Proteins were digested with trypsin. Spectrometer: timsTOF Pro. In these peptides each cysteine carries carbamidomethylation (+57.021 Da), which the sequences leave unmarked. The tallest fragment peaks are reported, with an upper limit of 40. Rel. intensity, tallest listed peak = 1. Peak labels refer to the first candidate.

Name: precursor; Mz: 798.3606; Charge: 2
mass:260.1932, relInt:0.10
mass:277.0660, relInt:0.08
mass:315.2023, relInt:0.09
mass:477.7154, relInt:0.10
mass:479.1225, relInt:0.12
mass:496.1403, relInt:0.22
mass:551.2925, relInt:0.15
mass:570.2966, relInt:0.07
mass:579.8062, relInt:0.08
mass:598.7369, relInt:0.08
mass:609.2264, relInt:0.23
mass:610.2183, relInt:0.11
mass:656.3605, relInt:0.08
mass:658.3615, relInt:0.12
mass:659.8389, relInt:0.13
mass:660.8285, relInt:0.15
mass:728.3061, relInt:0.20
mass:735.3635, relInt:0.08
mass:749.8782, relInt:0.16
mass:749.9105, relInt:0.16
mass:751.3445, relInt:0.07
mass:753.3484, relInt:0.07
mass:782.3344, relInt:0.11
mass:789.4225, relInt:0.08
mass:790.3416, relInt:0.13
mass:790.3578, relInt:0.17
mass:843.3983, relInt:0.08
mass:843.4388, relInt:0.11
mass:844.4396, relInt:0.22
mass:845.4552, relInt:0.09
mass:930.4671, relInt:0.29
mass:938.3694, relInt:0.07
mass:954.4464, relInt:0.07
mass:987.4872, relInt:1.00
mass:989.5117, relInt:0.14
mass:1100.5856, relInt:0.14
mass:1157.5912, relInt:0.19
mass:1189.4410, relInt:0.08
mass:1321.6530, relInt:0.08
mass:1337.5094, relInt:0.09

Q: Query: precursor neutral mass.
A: 1594.707 Da, where the mass equals 2 times (m/z − 1.00728).

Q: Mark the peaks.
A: 987.4872 [y9+], 930.4671 [y8+], 609.2264 [b5+], 496.1403 [b4+], 1157.5912 [y11+], 660.8285 [y12++], 658.3615 [y5+], 843.4388 [y7+], 260.1932 [y2+], 1189.4410 [b11+], 570.2966 [y11-H2O++]

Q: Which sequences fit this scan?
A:
  DCYGLGSGQNHFIK: near certain, 99%